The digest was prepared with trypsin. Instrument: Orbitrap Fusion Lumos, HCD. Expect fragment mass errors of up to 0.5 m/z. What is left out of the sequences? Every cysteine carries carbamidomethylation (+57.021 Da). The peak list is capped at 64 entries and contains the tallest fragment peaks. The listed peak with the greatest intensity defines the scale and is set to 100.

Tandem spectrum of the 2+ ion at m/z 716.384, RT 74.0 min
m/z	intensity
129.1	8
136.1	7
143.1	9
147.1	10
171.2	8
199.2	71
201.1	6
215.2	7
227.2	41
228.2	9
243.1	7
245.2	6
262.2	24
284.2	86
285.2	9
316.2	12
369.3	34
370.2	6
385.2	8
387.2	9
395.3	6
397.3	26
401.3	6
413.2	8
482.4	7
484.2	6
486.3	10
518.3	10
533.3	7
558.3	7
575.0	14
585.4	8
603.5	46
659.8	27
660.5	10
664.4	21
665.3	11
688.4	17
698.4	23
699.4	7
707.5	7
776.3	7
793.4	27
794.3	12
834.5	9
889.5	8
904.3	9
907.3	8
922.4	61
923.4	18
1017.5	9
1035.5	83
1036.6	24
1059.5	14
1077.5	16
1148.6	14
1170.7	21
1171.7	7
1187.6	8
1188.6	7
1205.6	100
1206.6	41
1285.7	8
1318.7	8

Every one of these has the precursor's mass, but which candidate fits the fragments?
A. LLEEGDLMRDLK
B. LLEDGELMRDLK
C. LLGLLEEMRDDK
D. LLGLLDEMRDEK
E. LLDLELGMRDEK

It's C: LLGLLEEMRDDK.

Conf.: high
Assigned peaks:
y1 147.1
y2 262.2
y4 533.3
y5 664.4
y6 793.4
y7 922.4
y8 1035.5
y8^2 518.3
y9 1148.6
y9^2 575.0
y10 1205.6
y10^2 603.5
y11 1318.7
y11^2 659.8
b2 227.2
b3 284.2
b10 1170.7
b11 1285.7
y1-H2O 129.1
y2-NH3 245.2
y6-NH3 776.3
y7-H2O 904.3
y8-H2O 1017.5
y10-H2O 1187.6
a2 199.2
a4 369.3
a5 482.4
b4 or y6^2 397.3
p-H2O^2 707.5
y5 M+1 665.3
y6 M+1 794.3
y7 M+1 923.4
y8 M+1 1036.6
b10 M+1 1171.7
y10 M+1 1206.6